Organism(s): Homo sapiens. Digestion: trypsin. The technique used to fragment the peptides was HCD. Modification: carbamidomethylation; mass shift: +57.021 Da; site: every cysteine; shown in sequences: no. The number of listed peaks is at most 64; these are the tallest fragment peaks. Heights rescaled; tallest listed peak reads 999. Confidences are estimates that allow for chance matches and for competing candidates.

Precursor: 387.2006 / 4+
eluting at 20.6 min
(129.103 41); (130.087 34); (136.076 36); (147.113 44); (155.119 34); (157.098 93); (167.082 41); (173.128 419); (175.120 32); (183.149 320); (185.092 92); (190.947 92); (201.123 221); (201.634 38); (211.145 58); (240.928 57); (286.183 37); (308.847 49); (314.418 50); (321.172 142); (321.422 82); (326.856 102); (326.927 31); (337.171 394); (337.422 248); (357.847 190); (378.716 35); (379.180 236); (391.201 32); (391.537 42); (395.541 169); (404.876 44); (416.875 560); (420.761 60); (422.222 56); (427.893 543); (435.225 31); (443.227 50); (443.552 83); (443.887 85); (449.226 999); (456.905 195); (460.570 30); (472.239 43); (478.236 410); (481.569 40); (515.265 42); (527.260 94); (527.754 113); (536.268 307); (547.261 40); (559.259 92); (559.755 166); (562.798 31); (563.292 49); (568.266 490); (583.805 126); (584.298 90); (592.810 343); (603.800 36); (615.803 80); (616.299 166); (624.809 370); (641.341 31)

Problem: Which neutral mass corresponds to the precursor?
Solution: Take the m/z, subtract 1.00728, multiply what remains by 4, and you get 1544.773 Da.

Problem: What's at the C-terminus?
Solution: Arginine, symbol R.

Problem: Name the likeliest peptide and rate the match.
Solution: LSPLGEEM(+15.99)RDRAR
Confidence: 98%

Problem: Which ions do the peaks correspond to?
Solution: 157.098 (int SP-CO); 167.082 (int SP-H2O); 173.128 (a2); 175.120 (y1); 183.149 (int PL-CO); 185.092 (int SP); 201.123 (b2); 201.634 (y3^2); 211.145 (int PL); 337.171 (y11^4); 337.422 (y11^4+i); 379.180 (y9^3); 416.875 (y10^3); 449.226 (y11^3); 478.236 (y12^3); 536.268 (y9-CH4SO^2); 559.259 (y9-H2O^2); 559.755 (y9-NH3^2); 568.266 (y9^2); 592.810 (y10-CH4SO^2); 615.803 (y10-H2O^2); 616.299 (y10-NH3^2); 624.809 (y10^2)